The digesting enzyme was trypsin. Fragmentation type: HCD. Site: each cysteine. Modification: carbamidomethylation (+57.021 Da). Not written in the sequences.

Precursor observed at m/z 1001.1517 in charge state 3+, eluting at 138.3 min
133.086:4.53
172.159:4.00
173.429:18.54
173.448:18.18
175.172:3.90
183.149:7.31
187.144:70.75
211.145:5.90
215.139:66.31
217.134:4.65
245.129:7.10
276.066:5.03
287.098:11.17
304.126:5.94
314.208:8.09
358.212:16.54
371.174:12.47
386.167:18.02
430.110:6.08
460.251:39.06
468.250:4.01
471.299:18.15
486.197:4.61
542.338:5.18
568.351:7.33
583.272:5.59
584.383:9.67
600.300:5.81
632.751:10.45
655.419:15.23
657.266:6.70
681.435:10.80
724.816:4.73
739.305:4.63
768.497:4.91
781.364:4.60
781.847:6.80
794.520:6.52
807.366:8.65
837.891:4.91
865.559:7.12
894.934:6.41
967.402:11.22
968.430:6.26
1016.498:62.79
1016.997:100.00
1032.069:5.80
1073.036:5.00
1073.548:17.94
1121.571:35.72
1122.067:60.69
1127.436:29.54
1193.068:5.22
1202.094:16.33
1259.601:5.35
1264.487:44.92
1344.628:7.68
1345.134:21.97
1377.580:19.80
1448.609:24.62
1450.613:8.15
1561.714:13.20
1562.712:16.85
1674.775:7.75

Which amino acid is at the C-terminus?
Arginine, i.e. R.

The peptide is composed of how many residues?
Length: 26 residues.

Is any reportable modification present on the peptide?
No modifications to list.

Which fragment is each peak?
mz,ion
460.251,y4
807.366,y7 +SME
967.402,y8 +C
1127.436,y9 +C
1264.487,y10 +H
632.751,y10²⁺
1377.580,y11 +I
1448.609,y12 +A
724.816,y12²⁺
1561.714,y13 +L
781.364,y13²⁺
1674.775,y14 +L
837.891,y14²⁺
1016.498,y17²⁺ +PFL
1073.036,y18²⁺ +L
1121.571,y19²⁺ +P
1344.628,y23²⁺
215.139,b2 +TL
314.208,b3 +V
600.300,b6 +GND
1193.068,y20-NH3²⁺
468.250,b5-NH3
583.272,b6-NH3
187.144,a2
183.149,internal PL-CO
211.145,internal PL
217.134,internal PF-CO
245.129,internal PF
276.066,internal DC
287.098,internal GND
358.212,internal LPF
371.174,internal CPL
386.167,internal VGND
471.299,internal LPFL
568.351,internal PLPFL
584.383,internal PFLLL
655.419,internal PFLLLA
681.435,internal PLPFLL
1016.997,y17²⁺ isotope
1122.067,y19²⁺ isotope
1345.134,y23²⁺ isotope
1562.712,y13 isotope

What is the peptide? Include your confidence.
TLVGNDCPLPFLLLAIHCCSMEPSTR (prob. 0.99)

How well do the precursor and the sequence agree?
The m/z calculates to 1001.1516, so the error is +0.1 ppm.

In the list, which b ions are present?
b2, b3 and b6.

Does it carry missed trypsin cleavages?
Zero missed sites.